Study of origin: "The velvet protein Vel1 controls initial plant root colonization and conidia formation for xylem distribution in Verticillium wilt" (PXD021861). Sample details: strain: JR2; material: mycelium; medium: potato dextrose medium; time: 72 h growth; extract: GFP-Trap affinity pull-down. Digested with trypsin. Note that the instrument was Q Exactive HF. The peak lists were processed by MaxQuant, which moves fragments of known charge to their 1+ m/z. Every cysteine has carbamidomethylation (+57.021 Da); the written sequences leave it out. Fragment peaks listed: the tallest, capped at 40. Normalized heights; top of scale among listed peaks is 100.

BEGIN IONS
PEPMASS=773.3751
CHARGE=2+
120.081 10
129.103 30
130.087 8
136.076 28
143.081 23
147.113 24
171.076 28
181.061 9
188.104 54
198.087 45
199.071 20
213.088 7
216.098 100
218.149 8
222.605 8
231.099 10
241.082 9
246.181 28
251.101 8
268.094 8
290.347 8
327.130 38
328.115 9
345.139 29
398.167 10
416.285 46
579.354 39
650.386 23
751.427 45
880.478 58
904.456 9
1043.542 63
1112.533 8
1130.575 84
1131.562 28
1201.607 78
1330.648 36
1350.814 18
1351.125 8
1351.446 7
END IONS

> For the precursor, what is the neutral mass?
The calculation (m/z − 1.00728) × 2 returns 1544.736 Da.

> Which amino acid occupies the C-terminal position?
K, that is, lysine.

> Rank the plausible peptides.
NTEASYETAYGIVK (confidence 99%)

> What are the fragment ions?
{"y1-H2O": 129.103, "y1-NH3": 130.087, "immonium Y": 136.076, "y1": 147.113, "a2": 188.104, "b2-H2O": 198.087, "b2-NH3": 199.071, "int. TE-H2O": 213.088, "b2": 216.098, "int. TE": 231.099, "y2": 246.181, "int. SY": 251.101, "b3-H2O": 327.130, "b3-NH3": 328.115, "b3": 345.139, "b4-H2O": 398.167, "y4": 416.285, "y5": 579.354, "y6": 650.386, "y7": 751.427, "y8": 880.478, "y9": 1043.542, "y10": 1130.575, "y11": 1201.607, "y12": 1330.648}

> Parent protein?
Alpha-mannosidase (BJF96_g2169, A0AA45APC9), residues 911 to 924; the same sequence is also encoded elsewhere (other genes: 1).

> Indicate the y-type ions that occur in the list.
y1, y2, y4, y5, y6, y7, y8, y9, y10, y11 and y12.

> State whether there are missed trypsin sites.
No.

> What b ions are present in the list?
b2 and b3.